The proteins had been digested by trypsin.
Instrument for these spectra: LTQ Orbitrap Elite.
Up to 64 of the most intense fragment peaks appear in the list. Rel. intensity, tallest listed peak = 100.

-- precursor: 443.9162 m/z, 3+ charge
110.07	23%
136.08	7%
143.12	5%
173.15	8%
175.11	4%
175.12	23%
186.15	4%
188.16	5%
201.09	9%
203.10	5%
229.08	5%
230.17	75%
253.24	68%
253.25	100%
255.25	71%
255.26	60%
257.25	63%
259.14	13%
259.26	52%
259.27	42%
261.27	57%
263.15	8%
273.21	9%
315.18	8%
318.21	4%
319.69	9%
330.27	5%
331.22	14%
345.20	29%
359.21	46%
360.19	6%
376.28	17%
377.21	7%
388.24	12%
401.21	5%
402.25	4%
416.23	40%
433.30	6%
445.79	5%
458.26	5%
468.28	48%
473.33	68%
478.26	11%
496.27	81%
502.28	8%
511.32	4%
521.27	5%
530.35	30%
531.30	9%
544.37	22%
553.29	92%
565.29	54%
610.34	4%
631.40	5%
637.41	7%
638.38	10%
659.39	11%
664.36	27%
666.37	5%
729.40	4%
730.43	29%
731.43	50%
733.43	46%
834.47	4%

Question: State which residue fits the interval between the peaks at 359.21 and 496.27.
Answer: Delta = 137.06; match: histidine (H) (residue mass 137.06).

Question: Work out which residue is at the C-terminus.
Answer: Arginine [R].

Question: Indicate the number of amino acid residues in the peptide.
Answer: 10 amino acid residues.

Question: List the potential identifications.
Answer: [TMT6plex]-EHGLVSTTTR (99%)

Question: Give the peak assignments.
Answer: y1 = 175.12, y3 = 377.21, y4 = 478.26, y5 = 565.29, y6 = 664.36, y8 = 834.47, b1 = 359.21, b2 = 496.27, b3 = 553.29, b4 = 666.37, y2-NH3 = 259.14, y3-NH3 = 360.19, a1 = 331.22, a2 = 468.28, a4 = 638.38, Imm-H = 110.07, whole tag = 230.17

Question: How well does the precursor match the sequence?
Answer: m/z calculated: 443.9156. Resulting error: +1.2 ppm.

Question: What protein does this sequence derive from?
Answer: Uncharacterized protein (MGAL_10B089122, A0A8B6C451), residues 288 to 297.

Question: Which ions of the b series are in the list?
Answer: b1, b2, b3 and b4.

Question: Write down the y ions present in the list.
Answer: y1, y3, y4, y5, y6 and y8.